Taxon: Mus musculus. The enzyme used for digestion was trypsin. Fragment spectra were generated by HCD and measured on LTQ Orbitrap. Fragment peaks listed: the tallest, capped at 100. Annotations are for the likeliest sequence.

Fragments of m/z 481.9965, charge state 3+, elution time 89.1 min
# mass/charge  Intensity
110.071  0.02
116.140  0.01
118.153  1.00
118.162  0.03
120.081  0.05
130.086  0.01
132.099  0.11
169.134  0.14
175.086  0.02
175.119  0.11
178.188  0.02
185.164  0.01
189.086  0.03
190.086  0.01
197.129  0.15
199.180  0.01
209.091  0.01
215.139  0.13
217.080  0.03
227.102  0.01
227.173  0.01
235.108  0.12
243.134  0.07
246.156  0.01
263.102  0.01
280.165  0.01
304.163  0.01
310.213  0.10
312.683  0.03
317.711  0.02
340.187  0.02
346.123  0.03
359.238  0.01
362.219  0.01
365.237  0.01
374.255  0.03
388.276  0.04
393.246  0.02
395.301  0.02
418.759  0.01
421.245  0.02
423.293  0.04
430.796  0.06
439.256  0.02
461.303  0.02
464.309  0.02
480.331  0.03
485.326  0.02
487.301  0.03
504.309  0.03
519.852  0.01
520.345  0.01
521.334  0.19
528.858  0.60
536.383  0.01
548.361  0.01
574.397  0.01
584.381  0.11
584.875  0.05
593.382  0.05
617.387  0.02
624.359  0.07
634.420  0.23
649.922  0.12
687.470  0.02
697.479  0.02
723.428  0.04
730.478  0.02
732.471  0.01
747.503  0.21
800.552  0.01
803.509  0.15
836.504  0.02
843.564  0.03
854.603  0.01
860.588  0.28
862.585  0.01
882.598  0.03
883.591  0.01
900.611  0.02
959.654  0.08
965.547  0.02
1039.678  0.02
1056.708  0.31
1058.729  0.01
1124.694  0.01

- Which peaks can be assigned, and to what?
    118.153 a1
  169.134 PV-CO internal
  175.119 y1
  197.129 PV internal
  199.180 LL-CO internal
  209.091 EP-H2O internal
  215.139 LE-CO internal
  227.102 EP internal
  227.173 LL internal
  243.134 LE internal
  304.163 y2
  310.213 PVL internal
  317.711 y5++
  340.187 LEP internal
  374.255 y6++
  388.276 b3
  430.796 y7++
  439.256 LEPV internal
  464.309 y3
  480.331 y8++
  485.326 b4
  504.309 y4-NH3
  519.852 y9-H2O++
  520.345 y9-NH3++
  521.334 y4
  528.858 y9++
  536.383 PVLLL internal
  584.381 y10-H2O++
  593.382 y10++
  617.387 y5-NH3
  634.420 y5
  649.922 y11++
  697.479 b6
  730.478 y6-NH3
  747.503 y6
  843.564 y7-NH3
  860.588 y7
  959.654 y8
  1039.678 y9-NH3
  1056.708 y9

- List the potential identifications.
  [+32.0564]-LLEPVLLLGK[+32.0564]ER [good, 90%]